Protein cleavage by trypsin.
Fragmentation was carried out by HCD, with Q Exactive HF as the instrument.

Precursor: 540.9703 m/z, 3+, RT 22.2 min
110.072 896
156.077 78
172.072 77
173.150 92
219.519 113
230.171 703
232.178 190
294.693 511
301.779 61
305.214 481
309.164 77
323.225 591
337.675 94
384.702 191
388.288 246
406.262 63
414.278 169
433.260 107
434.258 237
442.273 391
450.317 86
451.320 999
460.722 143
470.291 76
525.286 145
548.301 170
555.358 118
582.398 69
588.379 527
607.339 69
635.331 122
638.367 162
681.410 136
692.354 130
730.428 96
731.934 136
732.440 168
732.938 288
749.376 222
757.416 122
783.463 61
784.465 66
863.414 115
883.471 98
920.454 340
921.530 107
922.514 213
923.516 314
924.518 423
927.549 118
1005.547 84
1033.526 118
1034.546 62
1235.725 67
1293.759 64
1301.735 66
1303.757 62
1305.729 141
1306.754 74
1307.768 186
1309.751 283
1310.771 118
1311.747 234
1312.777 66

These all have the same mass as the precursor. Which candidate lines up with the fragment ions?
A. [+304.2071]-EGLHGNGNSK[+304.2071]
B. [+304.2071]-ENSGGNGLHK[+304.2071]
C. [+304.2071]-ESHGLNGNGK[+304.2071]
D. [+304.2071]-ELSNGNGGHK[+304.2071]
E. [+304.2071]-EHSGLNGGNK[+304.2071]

It is B, [+304.2071]-ENSGGNGLHK[+304.2071].

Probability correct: 99%
Peak labels:
y(1) 451.32
imm(H) 110.07
y(2) 588.38
y(2)++ 294.69
tag ion 305.21
b(1) 434.26
b(5) 749.38
b(2) 548.30
b(4) 692.35
b(3) 635.33
b(8) 1033.53
b(6) 863.41
a(3) 607.34
a(1) 406.26